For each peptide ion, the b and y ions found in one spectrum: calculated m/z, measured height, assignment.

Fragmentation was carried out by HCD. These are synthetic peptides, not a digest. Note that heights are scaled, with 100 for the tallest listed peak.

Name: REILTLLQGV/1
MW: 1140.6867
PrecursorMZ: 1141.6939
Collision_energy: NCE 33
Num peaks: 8
286.151 83 b(2)
399.235 31 b(3)
512.319 67 b(4)
613.367 72 b(5)
726.451 77 b(6)
839.535 98 b(7)
967.594 100 b(8)
1024.615 89 b(9)

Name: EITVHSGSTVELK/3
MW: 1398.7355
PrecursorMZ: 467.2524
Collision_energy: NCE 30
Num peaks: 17
147.113 43 y(1)
243.134 6 b(2)
244.658 2 y(4)++
260.197 49 y(2)
295.181 2 y(5)++
389.239 19 y(3)
479.254 100 y(9)++
488.308 24 y(4)
579.312 46 y(11)++
580.309 16 b(5)
589.356 11 y(5)
676.388 6 y(6)
733.409 19 y(7)
811.394 2 b(8)
820.441 50 y(8)
957.500 19 y(9)
1011.511 2 b(10)

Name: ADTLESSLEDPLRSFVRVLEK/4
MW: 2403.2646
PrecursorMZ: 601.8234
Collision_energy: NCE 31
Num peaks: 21
147.113 10 y(1)
187.071 28 b(2)
276.155 2 y(2)
288.119 41 b(3)
401.203 3 b(4)
448.610 20 y(11)+++
486.952 3 y(12)+++
529.967 7 y(13)+++
567.661 14 y(14)+++
596.672 20 y(15)+++
625.683 48 y(16)+++
668.697 22 y(17)+++
672.411 100 y(11)++
706.392 6 y(18)+++
729.925 43 y(12)++
794.446 79 y(13)++
850.988 38 y(14)++
894.504 53 y(15)++
938.020 80 y(16)++
1002.542 53 y(17)++
1059.084 5 y(18)++

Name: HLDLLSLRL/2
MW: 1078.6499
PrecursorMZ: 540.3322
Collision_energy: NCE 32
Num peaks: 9
251.150 43 b(2)
366.177 9 b(3)
474.785 5 b(8)++
479.261 3 b(4)
488.319 8 y(4)
601.403 14 y(5)
714.487 22 y(6)
829.514 100 y(7)
942.598 45 y(8)

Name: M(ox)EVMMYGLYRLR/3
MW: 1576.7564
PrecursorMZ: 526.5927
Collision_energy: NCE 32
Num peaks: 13
175.119 13 y(1)
277.085 12 b(2)
288.203 3 y(2)
376.154 7 b(3)
389.240 5 y(6)++
470.772 26 y(7)++
536.292 45 y(8)++
601.812 100 y(9)++
651.346 71 y(10)++
715.868 24 y(11)++
777.473 3 y(6)
940.536 3 y(7)
1071.577 2 y(8)

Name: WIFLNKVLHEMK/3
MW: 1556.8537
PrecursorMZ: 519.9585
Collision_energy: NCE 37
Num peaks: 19
147.113 60 y(1)
272.631 8 y(4)++
278.153 75 y(2)
300.171 26 b(2)
329.173 7 y(5)++
407.196 34 y(3)
442.755 12 y(7)++
447.239 7 b(3)
451.268 3 b(7)++
499.776 31 y(8)++
544.255 86 y(4)
556.318 28 y(9)++
629.852 52 y(10)++
657.339 100 y(5)
686.394 12 y(11)++
756.407 75 y(6)
884.502 40 y(7)
998.545 54 y(8)
1111.629 17 y(9)